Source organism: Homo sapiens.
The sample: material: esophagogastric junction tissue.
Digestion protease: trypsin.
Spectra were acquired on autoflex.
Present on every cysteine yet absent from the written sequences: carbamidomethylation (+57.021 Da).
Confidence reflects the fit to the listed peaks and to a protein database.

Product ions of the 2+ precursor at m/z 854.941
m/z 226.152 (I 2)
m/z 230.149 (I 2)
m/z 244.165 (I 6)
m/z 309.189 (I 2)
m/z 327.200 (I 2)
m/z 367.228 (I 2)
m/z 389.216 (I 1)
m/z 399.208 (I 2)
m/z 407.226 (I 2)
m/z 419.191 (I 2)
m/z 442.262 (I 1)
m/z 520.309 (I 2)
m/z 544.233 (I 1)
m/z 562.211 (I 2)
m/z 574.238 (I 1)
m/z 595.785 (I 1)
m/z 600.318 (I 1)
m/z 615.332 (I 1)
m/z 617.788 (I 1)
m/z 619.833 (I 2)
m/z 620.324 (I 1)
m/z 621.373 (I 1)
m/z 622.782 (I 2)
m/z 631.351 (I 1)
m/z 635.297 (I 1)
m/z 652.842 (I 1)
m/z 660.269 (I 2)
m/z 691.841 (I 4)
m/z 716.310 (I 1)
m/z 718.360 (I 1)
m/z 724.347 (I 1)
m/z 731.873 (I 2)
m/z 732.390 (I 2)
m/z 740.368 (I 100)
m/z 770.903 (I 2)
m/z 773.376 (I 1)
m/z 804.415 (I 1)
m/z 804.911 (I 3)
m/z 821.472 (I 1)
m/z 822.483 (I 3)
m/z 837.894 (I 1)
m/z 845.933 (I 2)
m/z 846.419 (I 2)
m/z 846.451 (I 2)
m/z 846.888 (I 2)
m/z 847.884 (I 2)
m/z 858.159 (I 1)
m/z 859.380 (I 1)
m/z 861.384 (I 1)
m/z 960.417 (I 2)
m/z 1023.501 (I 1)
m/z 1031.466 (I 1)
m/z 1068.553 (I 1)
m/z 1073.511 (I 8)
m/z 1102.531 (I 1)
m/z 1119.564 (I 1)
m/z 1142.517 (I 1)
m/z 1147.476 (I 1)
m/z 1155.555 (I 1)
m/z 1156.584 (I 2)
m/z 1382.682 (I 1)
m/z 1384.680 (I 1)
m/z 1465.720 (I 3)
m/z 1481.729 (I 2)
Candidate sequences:
  TKPPEGYDTVTLYPK	confident, 99%
Mods: none | Molecular formula: C79H121N17O25 | Monoisotopic mass: 1707.8720 Da | Matched intensity: 65% | Cleavages seen: 9 of 14 | Protein match: PDZ and LIM domain protein 3 (PDLIM3, Q53GG5) | Precursor neutral mass: 1707.867 Da | Order not shown by the fragments: P4-E5, G6-Y7, T9-T11, P14-K15
Labelled peaks: y2 244.17, y3 407.23, y4 520.31, y7 821.47, y10 1156.58, y12 1382.68, y12++ 691.84, y13++ 740.37, y14++ 804.42, b2 230.15, b3 327.20, b7 773.38, b13 1465.72, y2-H2O 226.15, y3-H2O 389.22, b3-H2O 309.19, b13-H2O++ 724.35, p-H2O++ 845.93, p-NH3++ 846.42, int. PPEGY 544.23, int. PEGYD 562.21